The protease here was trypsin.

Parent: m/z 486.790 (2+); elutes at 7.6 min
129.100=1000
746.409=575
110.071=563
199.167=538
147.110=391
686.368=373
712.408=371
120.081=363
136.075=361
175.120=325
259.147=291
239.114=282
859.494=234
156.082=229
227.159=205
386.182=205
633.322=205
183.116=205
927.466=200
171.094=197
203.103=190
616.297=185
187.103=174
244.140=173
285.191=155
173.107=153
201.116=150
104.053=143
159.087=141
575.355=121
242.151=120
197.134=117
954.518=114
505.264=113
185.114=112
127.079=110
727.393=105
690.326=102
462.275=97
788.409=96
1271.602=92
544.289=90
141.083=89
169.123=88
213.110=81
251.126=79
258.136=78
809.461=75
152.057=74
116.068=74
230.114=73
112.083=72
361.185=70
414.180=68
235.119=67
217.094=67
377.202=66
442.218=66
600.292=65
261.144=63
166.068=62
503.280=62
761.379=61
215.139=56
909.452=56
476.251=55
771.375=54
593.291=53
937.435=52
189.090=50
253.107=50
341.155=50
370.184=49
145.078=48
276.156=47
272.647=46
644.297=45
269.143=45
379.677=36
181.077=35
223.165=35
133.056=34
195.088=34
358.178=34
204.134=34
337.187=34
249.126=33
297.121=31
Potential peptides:
- ILIQQTEK (fairly high, 90%)
Mods: none
Chemical formula: C43H77N11O14
Bonds covered: 7 of 7
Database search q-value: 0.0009
Measured neutral mass: 971.565 Da
Order taken from the database: none
Peak identities: 147.110 = y1 | 276.156 = y2 | 377.202 = y3 | 505.264 = y4 | 616.297 = y5-NH3 | 633.322 = y5 | 746.409 = y6 | 859.494 = y7